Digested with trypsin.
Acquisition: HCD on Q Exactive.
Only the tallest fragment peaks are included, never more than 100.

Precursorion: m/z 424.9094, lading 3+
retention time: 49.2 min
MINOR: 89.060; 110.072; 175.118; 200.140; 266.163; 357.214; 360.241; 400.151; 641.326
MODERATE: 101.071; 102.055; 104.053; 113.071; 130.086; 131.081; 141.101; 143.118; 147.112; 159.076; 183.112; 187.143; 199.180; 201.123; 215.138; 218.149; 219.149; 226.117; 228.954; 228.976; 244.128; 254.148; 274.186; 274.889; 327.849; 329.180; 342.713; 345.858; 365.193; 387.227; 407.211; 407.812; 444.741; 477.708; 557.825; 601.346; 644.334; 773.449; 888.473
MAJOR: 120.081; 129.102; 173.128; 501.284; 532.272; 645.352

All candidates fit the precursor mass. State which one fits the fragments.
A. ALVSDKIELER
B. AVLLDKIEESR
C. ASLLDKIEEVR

Best fit: C
The matched b and y ions number 2 for A, 2 for B and 12 for C.

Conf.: 0.99
Fragment annotation:
175.118 y1
274.186 y2
532.272 y4
645.352 y5
773.449 y6
387.227 y6²⁺
888.473 y7
444.741 y7²⁺
501.284 y8²⁺
557.825 y9²⁺
601.346 y10²⁺
159.076 b2
254.148 b3-H2O
131.081 a2
357.214 internal LDK
102.055 immonium E